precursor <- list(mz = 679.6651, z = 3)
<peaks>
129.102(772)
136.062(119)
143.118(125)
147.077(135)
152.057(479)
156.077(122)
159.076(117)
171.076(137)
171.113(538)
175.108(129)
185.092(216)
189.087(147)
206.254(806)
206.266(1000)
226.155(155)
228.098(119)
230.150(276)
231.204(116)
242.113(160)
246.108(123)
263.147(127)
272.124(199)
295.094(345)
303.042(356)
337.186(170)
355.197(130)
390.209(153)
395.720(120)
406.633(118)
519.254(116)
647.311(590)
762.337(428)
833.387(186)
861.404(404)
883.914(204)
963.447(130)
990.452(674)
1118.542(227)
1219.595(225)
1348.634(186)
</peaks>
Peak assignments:
  390.209 y3
  519.254 y4
  647.311 y5
  762.337 y6
  861.404 y7
  990.452 y8
  1118.542 y9
  1219.595 y10
  1348.634 y11
  171.113 b2
  355.197 b4-H2O
  143.118 a2
  228.098 int(SSA-H2O)
  246.108 int(SSA)
  272.124 int(AAE)
Possible peptides:
1) LGTTSSAAETKEVDQESQR (prob. 99%)
Mods: none; Molecular formula: C81H137N25O36; Calculated mass: 2035.9658 Da; Explained intensity: 39%; From protein: Beta-1,3-galactosyltransferase 5 (B3GALT5, Q9Y2C3)

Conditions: Sample source (organism): Homo sapiens. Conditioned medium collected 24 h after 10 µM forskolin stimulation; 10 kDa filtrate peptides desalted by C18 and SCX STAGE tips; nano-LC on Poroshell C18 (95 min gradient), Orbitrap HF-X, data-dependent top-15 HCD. Sample details: material: organoid conditioned medium; treatment: forskolin; dose: 10 µM; time: 24 h secretion after 5 days differentiation; extract: 10 kDa filtrate, endogenous peptides. Digestion enzyme: trypsin. Peptide fragmentation: HCD.